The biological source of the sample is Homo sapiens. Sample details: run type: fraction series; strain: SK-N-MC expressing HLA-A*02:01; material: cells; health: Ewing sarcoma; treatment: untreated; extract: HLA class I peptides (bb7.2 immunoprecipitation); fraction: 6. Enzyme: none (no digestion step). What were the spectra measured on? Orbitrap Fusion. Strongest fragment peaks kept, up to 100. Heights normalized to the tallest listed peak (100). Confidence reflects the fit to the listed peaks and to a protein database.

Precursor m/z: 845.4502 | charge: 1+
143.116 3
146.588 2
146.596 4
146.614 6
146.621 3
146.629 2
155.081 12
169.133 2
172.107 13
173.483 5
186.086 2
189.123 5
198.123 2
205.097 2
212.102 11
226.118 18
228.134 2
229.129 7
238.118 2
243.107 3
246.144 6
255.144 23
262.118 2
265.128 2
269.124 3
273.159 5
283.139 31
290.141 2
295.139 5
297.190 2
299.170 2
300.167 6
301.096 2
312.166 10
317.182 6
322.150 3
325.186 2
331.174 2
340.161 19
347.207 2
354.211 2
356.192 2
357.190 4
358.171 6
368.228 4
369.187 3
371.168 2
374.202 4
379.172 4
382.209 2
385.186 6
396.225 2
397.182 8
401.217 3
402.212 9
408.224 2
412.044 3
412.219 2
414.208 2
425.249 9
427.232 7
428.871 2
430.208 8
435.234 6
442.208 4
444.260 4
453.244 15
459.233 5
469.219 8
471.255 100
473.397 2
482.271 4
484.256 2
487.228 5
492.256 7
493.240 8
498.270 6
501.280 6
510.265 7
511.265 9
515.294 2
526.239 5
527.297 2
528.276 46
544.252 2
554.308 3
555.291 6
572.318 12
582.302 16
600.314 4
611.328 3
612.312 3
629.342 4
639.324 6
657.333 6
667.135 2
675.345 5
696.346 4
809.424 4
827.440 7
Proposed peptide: GLFGPGAGGL
Assignment confidence: near certain
Chemical formula: C39H60N10O11 | Explained intensity: 50% | Cleavages seen: 7 of 9 | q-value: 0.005 | Species: Homo sapiens | Measured neutral mass: 844.443 Da
Fragment ions: 471.255: y6, 528.276: y7, 283.139: int GPGA, 340.161: int PGAGG, 226.118: int PGA, 582.302: b7-H2O, 572.318: a7, 212.102: int GPG, 511.265: b6-H2O, 827.440: parent-H2O, 639.324: b8-H2O, 317.182: y4, 657.333: b8, 246.144: y3, 675.345: y8, 189.123: y2, 696.346: b9-H2O, 629.342: a8, 600.314: b7, 374.202: y5, 243.107: int GAGG, 143.116: a2, 228.134: y3-H2O, 186.086: int GAG, 299.170: y4-H2O